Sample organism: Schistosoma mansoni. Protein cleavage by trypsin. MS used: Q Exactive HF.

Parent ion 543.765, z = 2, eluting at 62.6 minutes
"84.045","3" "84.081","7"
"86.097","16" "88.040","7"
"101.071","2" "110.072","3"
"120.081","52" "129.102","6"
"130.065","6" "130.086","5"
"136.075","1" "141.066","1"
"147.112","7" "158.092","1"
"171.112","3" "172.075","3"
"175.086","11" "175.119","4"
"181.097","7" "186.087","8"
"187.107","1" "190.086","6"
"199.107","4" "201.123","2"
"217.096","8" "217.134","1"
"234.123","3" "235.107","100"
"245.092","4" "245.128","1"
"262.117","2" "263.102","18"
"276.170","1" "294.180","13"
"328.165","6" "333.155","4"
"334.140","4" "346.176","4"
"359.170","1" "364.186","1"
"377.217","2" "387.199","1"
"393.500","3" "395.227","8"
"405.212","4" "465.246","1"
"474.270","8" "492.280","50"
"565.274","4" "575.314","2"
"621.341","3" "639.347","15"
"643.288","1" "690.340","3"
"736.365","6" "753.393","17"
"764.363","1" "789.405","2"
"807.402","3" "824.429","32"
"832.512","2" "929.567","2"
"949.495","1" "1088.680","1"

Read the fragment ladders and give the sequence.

The precursor, m/z 543.765 with charge state 2+, has neutral mass 1085.515 Da.

y series, C-terminal end first, starting from the mass of water plus a proton (19.018):
y1 147.112: +128.094 = K
y2 294.180: +147.068 = F
y3 395.227: +101.047 = T
y4 492.280: +97.053 = P
y5 639.347: +147.067 = F
y6 753.393: +114.046 = N
y7 824.429: +71.036 = A
Interval from the last y ion to the full peptide (MH+): 262.09 = tentatively D + F, or M + M, order unknown

b ions in order from the N-terminus, measured from a proton (1.007):
b2 263.102: +262.095 = tentatively D + F, or M + M, order unknown
b3 334.140: +71.038 = A

Combined: [262.095]ANFPTFK. These steps give only the mass of each gap.

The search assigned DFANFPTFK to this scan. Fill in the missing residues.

262.095 Da is DF, whose residues add up to 262.095.
Whole peptide: calculated 1085.518 Da, measured 1085.515.

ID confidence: high
Identified fragments:
  235.107 a2
  120.081 imm(F)
  492.280 y4
  824.429 y7
  263.102 b2
  753.393 y6
  639.347 y5
  294.180 y2
  474.270 y4-18
  395.227 y3
  186.087 internal AN
  84.081 imm(K-17)
  147.112 y1
  88.040 a1
  181.097 internal PT-18
  129.102 y1-18
  328.165 internal FPT-18
  736.365 y6-17
  130.086 y1-17
  245.092 b2-18
  346.176 internal FPT
  333.155 internal FAN
  199.107 internal PT
  334.140 b3
  807.402 y7-17
  621.341 y5-18
  171.112 internal PT-28
  234.123 internal NF-28
  262.117 internal NF
  377.217 y3-18
  276.170 y2-18
  359.170 internal NFP
  245.128 internal FP
  158.092 internal AN-28
  217.134 internal FP-28